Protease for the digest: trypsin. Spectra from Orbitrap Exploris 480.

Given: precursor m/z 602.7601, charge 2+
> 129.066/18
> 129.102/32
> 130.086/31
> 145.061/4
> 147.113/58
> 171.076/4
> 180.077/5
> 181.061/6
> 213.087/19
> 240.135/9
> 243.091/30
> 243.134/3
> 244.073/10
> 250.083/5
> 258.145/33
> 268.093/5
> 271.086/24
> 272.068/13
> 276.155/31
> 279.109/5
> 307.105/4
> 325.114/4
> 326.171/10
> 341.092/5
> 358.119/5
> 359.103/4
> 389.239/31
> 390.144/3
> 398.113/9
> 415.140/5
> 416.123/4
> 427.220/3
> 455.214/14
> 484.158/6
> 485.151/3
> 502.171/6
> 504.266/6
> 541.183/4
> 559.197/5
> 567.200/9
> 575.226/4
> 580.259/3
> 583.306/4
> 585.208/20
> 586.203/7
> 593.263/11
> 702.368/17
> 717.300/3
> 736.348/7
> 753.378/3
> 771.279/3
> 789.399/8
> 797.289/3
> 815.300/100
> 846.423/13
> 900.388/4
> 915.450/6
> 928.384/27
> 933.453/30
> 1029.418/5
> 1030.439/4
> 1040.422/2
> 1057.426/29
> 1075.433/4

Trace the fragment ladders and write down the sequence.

The precursor, m/z 602.7601 with charge state 2+, has neutral mass 1203.506 Da.

y series, C-terminal residue first, counted from water plus a proton (19.018):
y1 147.113: +128.095 = K
y2 276.155: +129.042 = E
y3 389.239: +113.084 = L/I
y4 504.266: +115.027 = D
y6 702.368: +198.102 = a gap consistent with P + T
y7 789.399: +87.031 = S
y8 846.423: +57.024 = G
y9 933.453: +87.030 = S
From: last y ion; to: whole peptide (MH+); difference: 271.06 = a stretch of undetermined residues

Start at 1.007 (a proton) and follow the b series from the N-terminus:
b(n) 272.068: +271.061 = a stretch of undetermined residues
b(n) 359.103: +87.035 = S
b(n) 416.123: +57.020 = G

These steps get as far as [271.061 Da]SGS[198.102 Da]DLEK, leaving the gaps open. I and L are not distinguished.

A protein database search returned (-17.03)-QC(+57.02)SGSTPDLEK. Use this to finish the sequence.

271.061: (-17.03)-QC(+57.02), 271.063 by calculation
198.102: TP, 198.100 by calculation
Calculated mass 1203.508 Da; observed 1203.506 Da.

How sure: 99%
Interpreted peaks:
| m/z | ion |
|---|---|
| 129.102 | y(1)-18 |
| 130.086 | y(1)-17 |
| 145.061 | SG internal |
| 147.113 | y(1) |
| 213.087 | PD internal |
| 243.134 | LE internal |
| 244.073 | a(2) |
| 258.145 | y(2)-18 |
| 272.068 | b(2) |
| 276.155 | y(2) |
| 326.171 | PDL internal |
| 341.092 | b(3)-18 |
| 359.103 | b(3) |
| 389.239 | y(3) |
| 398.113 | b(4)-18 |
| 416.123 | b(4) |
| 427.220 | TPDL internal |
| 455.214 | PDLE internal |
| 504.266 | y(4) |
| 583.306 | y(5)-18 |
| 702.368 | y(6) |
| 789.399 | y(7) |
| 846.423 | y(8) |
| 915.450 | y(9)-18 |
| 933.453 | y(9) |